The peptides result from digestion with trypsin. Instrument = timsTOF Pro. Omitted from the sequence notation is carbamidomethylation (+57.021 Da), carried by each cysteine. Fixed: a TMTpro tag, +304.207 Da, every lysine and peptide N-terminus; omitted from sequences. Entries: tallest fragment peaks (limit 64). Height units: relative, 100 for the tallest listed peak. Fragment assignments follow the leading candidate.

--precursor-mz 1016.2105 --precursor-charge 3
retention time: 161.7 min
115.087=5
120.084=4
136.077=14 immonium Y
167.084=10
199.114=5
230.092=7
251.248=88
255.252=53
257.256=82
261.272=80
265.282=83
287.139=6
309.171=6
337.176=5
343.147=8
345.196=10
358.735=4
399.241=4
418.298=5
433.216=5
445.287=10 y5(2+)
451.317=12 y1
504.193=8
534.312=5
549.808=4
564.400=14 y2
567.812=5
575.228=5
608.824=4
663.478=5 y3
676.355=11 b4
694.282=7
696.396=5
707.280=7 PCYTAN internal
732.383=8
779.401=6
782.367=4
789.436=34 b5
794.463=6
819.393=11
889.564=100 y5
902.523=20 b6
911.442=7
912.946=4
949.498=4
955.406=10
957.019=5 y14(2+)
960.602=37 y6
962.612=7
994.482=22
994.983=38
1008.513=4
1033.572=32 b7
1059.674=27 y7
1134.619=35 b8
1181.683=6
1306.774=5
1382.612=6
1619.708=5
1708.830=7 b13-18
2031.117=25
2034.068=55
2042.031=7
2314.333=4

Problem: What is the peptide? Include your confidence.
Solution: AENGLLMTPCYTANFVAPEVLK
Assignment confidence: very high

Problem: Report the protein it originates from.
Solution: non-specific serine/threonine protein kinase (H671_xg19889, A0A061I1H8), residues 566 to 587 (not unique: other genes encoding it, 6).

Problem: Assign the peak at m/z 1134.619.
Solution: m/z 1134.619 is b8: the first 8 residues (AENGLLMT), charge 1+.